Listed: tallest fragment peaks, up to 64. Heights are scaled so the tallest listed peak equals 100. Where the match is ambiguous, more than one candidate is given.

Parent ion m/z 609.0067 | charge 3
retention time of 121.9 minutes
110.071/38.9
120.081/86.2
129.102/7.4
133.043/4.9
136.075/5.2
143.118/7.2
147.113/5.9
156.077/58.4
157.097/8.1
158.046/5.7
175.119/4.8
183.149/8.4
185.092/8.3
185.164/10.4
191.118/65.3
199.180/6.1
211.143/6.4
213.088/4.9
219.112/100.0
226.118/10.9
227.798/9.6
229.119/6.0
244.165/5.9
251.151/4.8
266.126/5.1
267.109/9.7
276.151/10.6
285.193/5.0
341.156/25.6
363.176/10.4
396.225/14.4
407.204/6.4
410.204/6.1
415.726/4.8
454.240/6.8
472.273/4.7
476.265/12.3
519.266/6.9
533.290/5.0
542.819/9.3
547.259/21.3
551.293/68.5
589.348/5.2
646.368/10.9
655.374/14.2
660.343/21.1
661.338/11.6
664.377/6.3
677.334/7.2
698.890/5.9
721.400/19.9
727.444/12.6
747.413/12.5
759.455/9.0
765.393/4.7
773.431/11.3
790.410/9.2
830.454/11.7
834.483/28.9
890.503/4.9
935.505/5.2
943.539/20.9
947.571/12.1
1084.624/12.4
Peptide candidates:
1. FALPSPQHILGLPIGQH: almost certain
Mods: none
Molecular formula: C86H133N23O21
Precursor error: -3.5 ppm
Intensity explained: 77%
Measured neutral mass: 1823.998 Da
Termini: one end was not made by the enzyme
Order not shown by the fragments: F1-A2, P6-Q7, G15-Q16
Fragment assignments:
156.08: y1
341.16: y3
454.24: y4
551.29: y5
276.15: y5^2+
664.38: y6
721.40: y7
834.48: y8
947.57: y9
1084.62: y10
542.82: y10^2+
655.37: y12^2+
698.89: y13^2+
747.41: y14^2+
219.11: b2
266.13: y2-18
267.11: y2-17
191.12: a2
157.10: int PS-28
183.15: int LP-28
185.09: int PS
211.14: int LP
226.12: int PQ
251.15: int HI
363.18: int PQH
396.23: int PIGQ
410.20: int PSPQ
476.27: int PQHI
547.26: int PSPQH
589.35: int PQHIL
646.37: int PQHILG
660.34: int PSPQHI
110.07: Imm-H
120.08: Imm-F

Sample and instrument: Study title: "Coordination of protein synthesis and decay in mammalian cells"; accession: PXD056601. Sample organism: Mus musculus. The peptides come from proteins digested with trypsin. For these measurements the instrument was Orbitrap Exploris 480 and fragmentation was done by HCD.